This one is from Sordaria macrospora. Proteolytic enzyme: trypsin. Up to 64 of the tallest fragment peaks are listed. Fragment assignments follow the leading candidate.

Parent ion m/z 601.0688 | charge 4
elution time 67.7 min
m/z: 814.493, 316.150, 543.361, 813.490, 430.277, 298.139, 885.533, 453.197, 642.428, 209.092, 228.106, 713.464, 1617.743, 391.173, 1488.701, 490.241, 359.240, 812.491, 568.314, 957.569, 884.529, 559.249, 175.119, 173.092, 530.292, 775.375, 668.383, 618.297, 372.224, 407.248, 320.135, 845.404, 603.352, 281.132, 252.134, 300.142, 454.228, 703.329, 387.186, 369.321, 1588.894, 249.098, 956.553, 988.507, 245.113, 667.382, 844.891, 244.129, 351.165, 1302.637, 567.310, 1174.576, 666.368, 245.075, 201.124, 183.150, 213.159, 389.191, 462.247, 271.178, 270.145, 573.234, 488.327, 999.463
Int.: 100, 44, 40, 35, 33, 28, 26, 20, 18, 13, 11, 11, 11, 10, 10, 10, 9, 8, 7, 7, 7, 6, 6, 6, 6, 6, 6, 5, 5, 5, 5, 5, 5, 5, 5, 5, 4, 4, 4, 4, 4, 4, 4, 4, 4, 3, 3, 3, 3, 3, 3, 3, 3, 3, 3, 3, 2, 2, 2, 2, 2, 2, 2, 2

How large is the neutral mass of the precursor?
2400.246 Da, obtained as 4 × (m/z − 1.00728).

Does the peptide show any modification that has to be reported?
Affirmative: cyclisation to pyroglutamate on the N-terminus.

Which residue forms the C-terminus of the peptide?
Arginine, i.e. R.

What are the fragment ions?
175.119 = y1 +R; 359.240 = y3 +AL; 430.277 = y4 +A; 543.361 = y5 +L; 642.428 = y6 +V; 713.464 = y7 +A; 249.098 = b2 +[Gln->pyro-Glu]-QH; 320.135 = b3 +A; 391.173 = b4 +A; 490.241 = b5 +V; 618.297 = b6 +Q; 988.507 = b9 +KEL; 1174.576 = b11 +GE; 1302.637 = b13 +GA; 1488.701 = b15 +AD; 1617.743 = b16 +E; 844.891 = b17++ +A; 271.178 = y2-NH3; 462.247 = a5

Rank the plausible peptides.
[Gln->pyro-Glu]-QHAAVQKELGEGAADEAAVLAALR [99%]

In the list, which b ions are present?
b2, b3, b4, b5, b6, b9, b11, b13, b15, b16 and b17.

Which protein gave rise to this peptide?
phosphoserine transaminase (SMACR_04494, A0A8S9A163), residues 99 to 122.

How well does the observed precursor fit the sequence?
Computed m/z 601.0672, giving +2.6 ppm error.

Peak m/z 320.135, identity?
The signal at m/z 320.135 is annotated b3: the first 3 residues (QHA), charge 1+.